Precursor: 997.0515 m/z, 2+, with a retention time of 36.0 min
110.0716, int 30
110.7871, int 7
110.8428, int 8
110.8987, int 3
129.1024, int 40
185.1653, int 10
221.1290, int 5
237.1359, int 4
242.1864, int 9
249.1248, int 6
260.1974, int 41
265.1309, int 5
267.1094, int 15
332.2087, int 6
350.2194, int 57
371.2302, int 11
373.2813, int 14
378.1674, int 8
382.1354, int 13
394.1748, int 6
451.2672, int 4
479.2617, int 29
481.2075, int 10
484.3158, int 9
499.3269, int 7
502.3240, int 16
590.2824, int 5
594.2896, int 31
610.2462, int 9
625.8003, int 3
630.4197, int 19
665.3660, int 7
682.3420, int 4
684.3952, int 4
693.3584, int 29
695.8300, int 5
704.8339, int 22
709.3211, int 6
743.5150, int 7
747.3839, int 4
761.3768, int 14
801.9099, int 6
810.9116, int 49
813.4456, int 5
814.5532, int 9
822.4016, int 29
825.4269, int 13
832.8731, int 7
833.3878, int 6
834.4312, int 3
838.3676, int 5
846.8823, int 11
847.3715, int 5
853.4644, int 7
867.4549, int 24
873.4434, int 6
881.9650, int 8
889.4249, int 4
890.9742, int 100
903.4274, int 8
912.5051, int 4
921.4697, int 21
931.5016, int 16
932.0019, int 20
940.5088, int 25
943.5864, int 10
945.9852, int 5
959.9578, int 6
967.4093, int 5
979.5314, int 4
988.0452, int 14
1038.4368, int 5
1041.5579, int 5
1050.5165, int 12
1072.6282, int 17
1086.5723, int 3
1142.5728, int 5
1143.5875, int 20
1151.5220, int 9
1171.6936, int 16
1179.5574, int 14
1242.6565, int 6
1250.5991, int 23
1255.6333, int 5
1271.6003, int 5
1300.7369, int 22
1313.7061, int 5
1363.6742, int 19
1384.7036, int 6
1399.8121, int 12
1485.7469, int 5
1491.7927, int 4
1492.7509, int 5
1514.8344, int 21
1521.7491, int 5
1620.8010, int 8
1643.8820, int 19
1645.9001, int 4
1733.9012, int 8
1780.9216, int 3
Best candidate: IVHEDVEVEEALKEIKI (confidence 99%)
Chemical formula: C89H149N21O30
Calculated mass: 1992.0779 Da
Backbone bonds with an ion: 16 of 16
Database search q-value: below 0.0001
From protein: 2-amino-3,7-dideoxy-D-threo-hept-6-ulosonate synthase (aroA', Q6LZE3)
Protein's organism: Methanococcus maripaludis
Order taken from the database: none
Peak annotations:
m/z 110.0716: imm H
m/z 185.1653: a2
m/z 237.1359: int. VH
m/z 242.1864: y2-H2O
m/z 260.1974: y2
m/z 267.1094: int. HE
m/z 332.2087: b3-H2O
m/z 350.2194: b3
m/z 371.2302: int. LKE
m/z 373.2813: y3
m/z 382.1354: int. HED
m/z 451.2672: a4
m/z 479.2617: b4
m/z 481.2075: int. VHED
m/z 484.3158: y4-H2O
m/z 499.3269: int. KEIK
m/z 502.3240: y4
m/z 590.2824: b10++
m/z 594.2896: b5
m/z 625.8003: b11++
m/z 630.4197: y5
m/z 665.3660: a6
m/z 682.3420: b12++
m/z 693.3584: b6
m/z 801.9099: b14-H2O++
m/z 810.9116: b14++
m/z 813.4456: y14-H2O++
m/z 822.4016: b7
m/z 867.4549: b15++
m/z 881.9650: y15-H2O++
m/z 890.9742: y15++
m/z 921.4697: b8
m/z 931.5016: b16++
m/z 932.0019: y16-NH3++
m/z 940.5088: y16++
m/z 943.5864: y8
m/z 988.0452: parent-H2O++
m/z 1050.5165: b9
m/z 1072.6282: y9
m/z 1171.6936: y10
m/z 1179.5574: b10
m/z 1250.5991: b11
m/z 1300.7369: y11
m/z 1363.6742: b12
m/z 1399.8121: y12
m/z 1514.8344: y13
m/z 1620.8010: b14
m/z 1643.8820: y14
m/z 1733.9012: b15
m/z 1780.9216: y15

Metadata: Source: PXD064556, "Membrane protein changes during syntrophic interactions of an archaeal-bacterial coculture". Species in the dataset: Nitratidesulfovibrio vulgaris str. Hildenborough and Methanococcus maripaludis S2. The sample: treatment: monoculture; material: whole cells; medium: CCMA medium, anaerobic, 37 °C; time: stationary phase. Proteins were proteolysed with trypsin. Spectra from Orbitrap Exploris 480, fragmentation method HCD.